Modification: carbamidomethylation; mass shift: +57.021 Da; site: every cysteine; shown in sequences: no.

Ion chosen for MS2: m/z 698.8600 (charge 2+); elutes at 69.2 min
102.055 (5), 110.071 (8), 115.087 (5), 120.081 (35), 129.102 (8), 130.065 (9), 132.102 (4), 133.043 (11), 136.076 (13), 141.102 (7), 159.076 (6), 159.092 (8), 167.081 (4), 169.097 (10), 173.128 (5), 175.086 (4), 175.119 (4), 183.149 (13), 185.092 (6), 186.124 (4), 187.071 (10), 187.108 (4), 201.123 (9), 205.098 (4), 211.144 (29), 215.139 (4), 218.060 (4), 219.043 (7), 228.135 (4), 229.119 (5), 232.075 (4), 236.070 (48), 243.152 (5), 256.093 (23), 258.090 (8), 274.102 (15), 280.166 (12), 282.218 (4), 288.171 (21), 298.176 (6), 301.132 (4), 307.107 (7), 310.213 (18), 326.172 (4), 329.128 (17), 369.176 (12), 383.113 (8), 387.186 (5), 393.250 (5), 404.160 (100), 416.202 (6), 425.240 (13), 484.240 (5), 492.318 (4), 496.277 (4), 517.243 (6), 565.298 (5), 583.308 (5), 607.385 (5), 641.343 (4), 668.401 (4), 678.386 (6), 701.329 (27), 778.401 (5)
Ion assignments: {"236.070": "y2", "307.107": "y3", "404.160": "y4", "517.243": "y5", "701.329": "y7", "187.071": "b2", "274.102": "b3", "387.186": "b4", "484.240": "b5", "218.060": "y2-H2O", "256.093": "b3-H2O", "369.176": "b4-H2O", "678.386": "b7-H2O", "159.076": "a2", "280.166": "internal SLP-H2O", "298.176": "internal SLP", "310.213": "internal PLV", "329.128": "internal PAC", "607.385": "internal PLVPSI", "133.043": "imm C(cam)"}
Suggested sequence: DASLPLVPSIPACG
Certainty: very likely, 95%
Molecular formula: C61H101N15O20S | Explained intensity: 51% | Bonds covered: 9 of 13 | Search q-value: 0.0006 | Measured neutral mass: 1395.705 Da | Order taken from the database: D1-A2, L6-V7, P8-S9, C13-G14

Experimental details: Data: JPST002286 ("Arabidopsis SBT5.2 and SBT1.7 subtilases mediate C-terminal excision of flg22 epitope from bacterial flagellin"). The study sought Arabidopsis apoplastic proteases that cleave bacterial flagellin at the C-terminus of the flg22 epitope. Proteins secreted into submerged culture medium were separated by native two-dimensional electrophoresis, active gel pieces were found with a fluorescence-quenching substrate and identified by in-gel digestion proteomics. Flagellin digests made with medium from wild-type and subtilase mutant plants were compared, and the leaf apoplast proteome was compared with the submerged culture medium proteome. Cleavage enzyme: trypsin. Acquisition details: instrument Q Exactive, fragmentation HCD.